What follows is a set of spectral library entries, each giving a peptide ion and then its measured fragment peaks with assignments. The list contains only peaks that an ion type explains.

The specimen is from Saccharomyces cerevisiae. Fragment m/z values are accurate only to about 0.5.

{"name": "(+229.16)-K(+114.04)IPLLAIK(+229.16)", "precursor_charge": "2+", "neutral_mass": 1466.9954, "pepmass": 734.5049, "mass": [359.23,376.26,489.29,490.41,557.37,567.47,585.36,586.27,654.34,655.49,656.48,673.39,682.59,683.63,725.73,786.62,795.36,866.62,883.64,979.85,1092.80], "y": [29,201,122,20,70,45,742,30,25,43,53,85,77,21,369,38,37,109,999,140,139], "annotation": ["y1-NH3","y1","y2","y2 isotope","a2","b2-H2O","b2","b2 isotope","a3","y4-H2O","y4-NH3","y4","b3","b3 isotope","precursor-H2O^2","y5","b4","y6-NH3","y6","b6","b7"]}
Confidence in the match: strong, 90%
Alternatives: (+229.16)-K(+114.04)IPLALIK(+229.16), very weak, 10%

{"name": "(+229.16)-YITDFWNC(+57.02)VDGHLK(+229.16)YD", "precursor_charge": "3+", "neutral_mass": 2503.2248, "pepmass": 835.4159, "mass": [393.29,452.75,481.42,506.33,538.98,607.49,654.36,655.31,665.59,668.62,722.44,723.42,725.62,737.01,767.51,768.50,791.42,869.81,892.32,904.43,905.44,961.64,962.59,1000.19,1027.55,1037.51,1055.49,1056.67,1076.54,1077.55,1169.54,1170.48,1175.72,1176.60,1543.65,1600.75,1601.77], "y": [66,97,197,94,122,51,465,170,264,142,509,179,166,999,472,174,932,928,392,117,62,218,93,59,54,51,170,171,333,189,112,93,184,76,95,72,69], "annotation": ["b1","y5^2","y6^2","b2","y7^2","b3","y3","y3 isotope","b8^2","y9^2","b4","b4 isotope","y10^2","b14^3","y4","y4 isotope","b15^3","b12^2","y12^2","y5","y5 isotope","y6","y6 isotope","y14^2","a6","b6-H2O","b6","y15^2","y7","y7 isotope","b7","b7 isotope","y8","y8 isotope","b10","b11","b11 isotope"]}
Confidence in the match: very strong, 99%

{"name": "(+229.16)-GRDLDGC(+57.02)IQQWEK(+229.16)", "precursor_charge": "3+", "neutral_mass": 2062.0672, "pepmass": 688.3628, "mass": [279.73,376.30,393.81,422.33,487.27,502.37,505.33,541.33,558.76,622.91,674.37,682.47,780.03,786.58,819.51,844.87,930.46,947.46,986.47,1116.69,1244.55,1277.58,1278.72,1505.66], "y": [209,320,999,48,61,210,407,63,253,600,46,269,181,168,243,112,64,119,49,65,58,252,113,40], "annotation": ["b3^2","y1","b5^2","b6^2","y2-H2O","b7^2","y2","b3-NH3","b8^2","b9^2","y3-NH3","precursor-H2O^3","b11^2","b5","y4","b12^2","y5-NH3","y5","b7-NH3","b8","b9","y8","y8 isotope","y10"]}
Confidence in the match: very strong, 99%

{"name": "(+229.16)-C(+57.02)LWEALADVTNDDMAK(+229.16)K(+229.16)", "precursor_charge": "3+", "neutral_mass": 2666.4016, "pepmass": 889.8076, "mass": [362.15,376.26,390.15,468.41,475.25,503.29,526.14,583.37,640.53,661.32,689.35,733.52,740.73,804.55,818.43,819.40,833.42,926.00,935.59,990.29,1002.55,1003.58,1050.65,1073.51,1074.45,1082.89,1140.05,1146.75,1188.58,1189.72,1279.68,1287.55,1288.73,1380.71,1617.72,1732.77,1733.71], "y": [78,132,183,914,56,198,619,78,151,66,174,137,999,101,439,225,244,390,88,246,153,116,86,150,75,60,304,200,392,359,79,92,62,111,97,124,160], "annotation": ["a1","y1","b1","y4^2","a2","b2","y5^2","y6^2","y7^2","a3","b3","y2","y9^2","y3","b4","b4 isotope","y11^2","y13^2","y4","y14^2","b6","b6 isotope","y5","b7","b7 isotope","y15^2","y16^2","b16^2","b8","b8 isotope","y7","b9","b9 isotope","y8","b12","b13","b13 isotope"]}
Confidence in the match: very strong, 99%

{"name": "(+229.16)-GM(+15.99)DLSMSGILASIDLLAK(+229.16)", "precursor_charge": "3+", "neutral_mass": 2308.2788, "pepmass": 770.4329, "mass": [376.26,429.29,447.26,560.40,661.39,673.49,696.05,752.52,788.52,818.98,875.64,901.64,932.17,968.00], "y": [281,56,352,92,120,58,87,999,94,131,415,47,735,266], "annotation": ["y1","y2-H2O","y2","y3","b11^2","y4","b12-H2O^2","b13-H2O^2","y5","b14^2","b15^2","y6","b16^2","b17^2"]}
Confidence in the match: strong, 90%
Alternatives: (+229.16)-GMDLSM(+15.99)SGILASIDLLAK(+229.16), very weak, 10%